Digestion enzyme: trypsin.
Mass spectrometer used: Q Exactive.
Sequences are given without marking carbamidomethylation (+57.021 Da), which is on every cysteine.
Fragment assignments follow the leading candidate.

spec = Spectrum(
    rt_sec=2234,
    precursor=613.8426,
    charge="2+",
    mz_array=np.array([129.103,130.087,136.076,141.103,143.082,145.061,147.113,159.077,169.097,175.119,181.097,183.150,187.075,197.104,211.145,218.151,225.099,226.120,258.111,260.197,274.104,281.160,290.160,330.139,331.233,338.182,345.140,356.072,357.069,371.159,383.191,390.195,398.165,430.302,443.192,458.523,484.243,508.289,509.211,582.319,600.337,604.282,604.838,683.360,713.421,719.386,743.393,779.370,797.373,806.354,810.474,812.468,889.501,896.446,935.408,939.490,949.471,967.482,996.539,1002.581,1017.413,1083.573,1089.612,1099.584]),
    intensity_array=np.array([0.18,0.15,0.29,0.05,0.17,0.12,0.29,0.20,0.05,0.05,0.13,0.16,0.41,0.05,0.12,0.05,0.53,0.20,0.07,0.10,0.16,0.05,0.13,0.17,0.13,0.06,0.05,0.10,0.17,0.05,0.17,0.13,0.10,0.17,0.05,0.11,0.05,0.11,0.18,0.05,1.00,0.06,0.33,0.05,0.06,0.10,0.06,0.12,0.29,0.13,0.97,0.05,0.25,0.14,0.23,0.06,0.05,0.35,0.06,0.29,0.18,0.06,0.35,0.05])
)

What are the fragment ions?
[(147.113, "y1"), (260.197, "y2"), (331.233, "y3"), (430.302, "y4"), (719.386, "y7"), (889.501, "y9"), (1002.581, "y10"), (1089.612, "y11"), (225.099, "b2"), (338.182, "b3"), (508.289, "b5"), (797.373, "b8"), (896.446, "b9"), (967.482, "b10"), (484.243, "b10(2+)"), (129.103, "y1-18"), (130.087, "y1-17"), (779.370, "b8-18"), (949.471, "b10-18"), (197.104, "a2"), (939.490, "a10"), (604.838, "p-18(2+)")]

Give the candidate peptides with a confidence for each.
1. HSLGLSSDVAIK: 0.99
Probable second peptide in the scan: AASGEPLPLGDAK/2 at m/z 613.33, with b2 143.082, y2 218.151, y4 390.195, y6 600.337, y7 713.421, y8 810.474, y10 996.539, y11 1083.573